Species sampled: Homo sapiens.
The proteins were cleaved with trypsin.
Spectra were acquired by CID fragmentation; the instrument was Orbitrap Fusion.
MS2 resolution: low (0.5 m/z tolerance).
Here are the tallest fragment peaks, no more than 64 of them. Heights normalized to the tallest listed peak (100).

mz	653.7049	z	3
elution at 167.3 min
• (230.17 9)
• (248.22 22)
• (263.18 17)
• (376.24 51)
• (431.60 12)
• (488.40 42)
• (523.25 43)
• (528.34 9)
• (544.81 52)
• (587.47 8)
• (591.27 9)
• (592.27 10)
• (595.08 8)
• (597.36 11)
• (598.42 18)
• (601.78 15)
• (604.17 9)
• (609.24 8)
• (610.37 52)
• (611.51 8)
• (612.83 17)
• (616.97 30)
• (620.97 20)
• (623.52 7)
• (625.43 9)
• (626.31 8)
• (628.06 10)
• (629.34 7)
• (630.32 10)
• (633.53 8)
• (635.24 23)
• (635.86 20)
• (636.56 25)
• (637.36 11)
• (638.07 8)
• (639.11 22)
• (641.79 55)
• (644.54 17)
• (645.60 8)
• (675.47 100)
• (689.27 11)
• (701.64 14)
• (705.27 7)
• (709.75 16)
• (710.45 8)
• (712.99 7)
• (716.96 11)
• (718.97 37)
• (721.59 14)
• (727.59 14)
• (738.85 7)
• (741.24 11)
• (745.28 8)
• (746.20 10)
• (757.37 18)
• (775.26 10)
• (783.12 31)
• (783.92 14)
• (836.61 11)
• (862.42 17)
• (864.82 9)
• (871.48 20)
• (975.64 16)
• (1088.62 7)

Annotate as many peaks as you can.
y1 376.24; y2 523.25; y3 610.37; y4 757.37; y5 871.48; b6 862.42; b7 975.64; b7^2 488.40; b8 1088.62; b8^2 544.81; b9^2 601.78; b10^2 675.47; b11^2 718.97; y3 isotope 611.51

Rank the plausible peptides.
#1 (+229.16)-EGADFILLNFSFK(+229.16) (prob. 99%)

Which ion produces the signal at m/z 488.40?
The peak at m/z 488.40 is b7^2: the first 7 residues (EGADFIL), charge 2+.

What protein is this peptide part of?
Ubiquitin-conjugating enzyme E2 Q1 (UBE2Q1, Q7Z7E8), residues 310 to 322.